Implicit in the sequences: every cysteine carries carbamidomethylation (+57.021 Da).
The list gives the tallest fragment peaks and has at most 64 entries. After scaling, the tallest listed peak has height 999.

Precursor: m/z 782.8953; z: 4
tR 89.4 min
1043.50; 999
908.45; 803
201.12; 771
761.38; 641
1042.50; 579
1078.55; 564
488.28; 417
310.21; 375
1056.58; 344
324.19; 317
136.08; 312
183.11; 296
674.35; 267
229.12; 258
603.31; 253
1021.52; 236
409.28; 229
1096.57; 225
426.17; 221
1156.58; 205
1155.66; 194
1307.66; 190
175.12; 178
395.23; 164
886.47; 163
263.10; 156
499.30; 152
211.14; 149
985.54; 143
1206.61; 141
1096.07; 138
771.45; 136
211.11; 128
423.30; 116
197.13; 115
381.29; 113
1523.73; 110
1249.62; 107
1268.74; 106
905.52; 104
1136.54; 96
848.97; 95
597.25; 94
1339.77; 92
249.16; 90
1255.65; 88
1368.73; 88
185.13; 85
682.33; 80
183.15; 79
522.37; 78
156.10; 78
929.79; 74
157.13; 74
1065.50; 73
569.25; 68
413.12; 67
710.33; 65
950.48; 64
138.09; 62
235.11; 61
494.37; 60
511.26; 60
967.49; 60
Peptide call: EVLALCDHPTILDKSETQGLFSADAIER
Estimated confidence: 99%
Modified residues: only the fixed ones
Chemical formula: C135H218N36O47S
Calculated monoisotopic mass: 3127.5496 Da
Precursor error: +0.8 ppm
Matched intensity: 50%
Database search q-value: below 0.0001
Source protein: Alanine aminotransferase 1 (KK1_034906, A0A151RM93)
Position in protein: 112-139
Measured neutral mass: 3127.552 Da
Peak identities:
  157.13 LA-CO internal
  175.12 y(1)
  185.13 LA internal
  201.12 a(2)
  211.11 b(2)-H2O
  229.12 b(2)
  235.11 FS internal
  324.19 b(3)-H2O
  395.23 b(4)-H2O
  413.12 CDH internal
  488.28 y(4)
  603.31 y(5)
  674.35 y(6)
  761.38 y(7)
  908.45 y(8)
  929.79 y(25)+++
  967.49 y(26)+++
  1021.52 y(9)
  1078.55 y(10)
  1096.07 y(20)++
  1096.57 y(20)++ 13C
  1136.54 b(10)
  1206.61 y(11)
  1249.62 b(11)
  1307.66 y(12)
  1523.73 y(14)
Likely also present: FDYILTQQALVAVDSGKPINR, 3+, precursor 783.43. Ions: b(2) 263.10, b(3) 426.17, y(4) 499.30, y(7) 771.45, y(8) 886.47, y(9) 985.54, y(10) 1056.58, y(12) 1268.74, y(13) 1339.77

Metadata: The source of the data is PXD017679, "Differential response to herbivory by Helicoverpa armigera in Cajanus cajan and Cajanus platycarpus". organism=Cajanus cajan. Conditions of this sample: material: leaf. The protease used was trypsin. Instrument of acquisition: Q Exactive HF.